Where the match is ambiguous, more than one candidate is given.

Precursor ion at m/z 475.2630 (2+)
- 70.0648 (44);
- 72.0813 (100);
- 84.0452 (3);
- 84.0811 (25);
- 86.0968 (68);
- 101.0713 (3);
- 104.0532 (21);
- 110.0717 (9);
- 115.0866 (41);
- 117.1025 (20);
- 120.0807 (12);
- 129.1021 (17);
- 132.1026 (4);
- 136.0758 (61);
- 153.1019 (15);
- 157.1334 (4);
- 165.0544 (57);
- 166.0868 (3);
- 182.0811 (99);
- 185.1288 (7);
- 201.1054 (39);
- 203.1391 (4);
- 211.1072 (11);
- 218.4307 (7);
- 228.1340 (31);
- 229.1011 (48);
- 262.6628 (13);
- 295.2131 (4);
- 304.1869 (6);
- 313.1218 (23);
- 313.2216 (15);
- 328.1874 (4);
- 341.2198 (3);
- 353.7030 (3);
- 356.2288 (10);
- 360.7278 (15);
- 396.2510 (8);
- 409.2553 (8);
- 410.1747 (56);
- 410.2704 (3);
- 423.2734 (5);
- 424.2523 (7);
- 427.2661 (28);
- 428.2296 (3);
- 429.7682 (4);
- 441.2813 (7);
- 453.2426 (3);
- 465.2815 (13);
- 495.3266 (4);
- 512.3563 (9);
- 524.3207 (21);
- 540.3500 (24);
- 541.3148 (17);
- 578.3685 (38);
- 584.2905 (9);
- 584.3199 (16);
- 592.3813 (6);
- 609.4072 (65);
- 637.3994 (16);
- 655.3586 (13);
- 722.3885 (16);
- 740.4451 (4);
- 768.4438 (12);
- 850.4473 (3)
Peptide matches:
1. VQKAIPMY - 0.99
Modified residues: none | Calculated mass: 948.5103 Da | Share of listed intensity explained: 68% | Bond coverage: 7 of 7 | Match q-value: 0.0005 | From protein: V-type proton ATPase subunit E 1 (ATP6V1E1, P36543) | Residues: 148-155 | Neutral mass: 948.511 Da
Interpreted peaks:
- 70.0648: immonium P
- 72.0813: immonium V
- 84.0452: immonium Q-NH3
- 84.0811: immonium K-NH3
- 86.0968: immonium L/I
- 101.0713: immonium Q
- 104.0532: immonium M
- 136.0758: immonium Y
- 157.1334: internal AI-CO
- 182.0811: y1
- 185.1288: internal AI
- 201.1054: internal PM-CO
- 211.1072: b2-NH3
- 228.1340: b2
- 229.1011: internal PM
- 313.1218: y2
- 313.2216: internal KAI
- 356.2288: b3
- 409.2553: b4-H2O
- 410.1747: y3
- 427.2661: b4
- 441.2813: internal QKAI
- 512.3563: a5
- 540.3500: b5
- 609.4072: a6
- 637.3994: b6
- 722.3885: y6
- 740.4451: a7
- 768.4438: b7
- 850.4473: y7

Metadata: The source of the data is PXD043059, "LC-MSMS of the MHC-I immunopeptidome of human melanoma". Origin (species): Homo sapiens. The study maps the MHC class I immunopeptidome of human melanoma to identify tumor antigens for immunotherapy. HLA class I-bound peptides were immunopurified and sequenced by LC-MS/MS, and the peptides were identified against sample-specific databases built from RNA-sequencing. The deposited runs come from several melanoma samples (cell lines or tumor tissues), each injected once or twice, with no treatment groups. Experimental condition: extract: MHC class I immunoprecipitated peptides. The workflow contained no protease digestion step. The peptides were measured on orbitrap.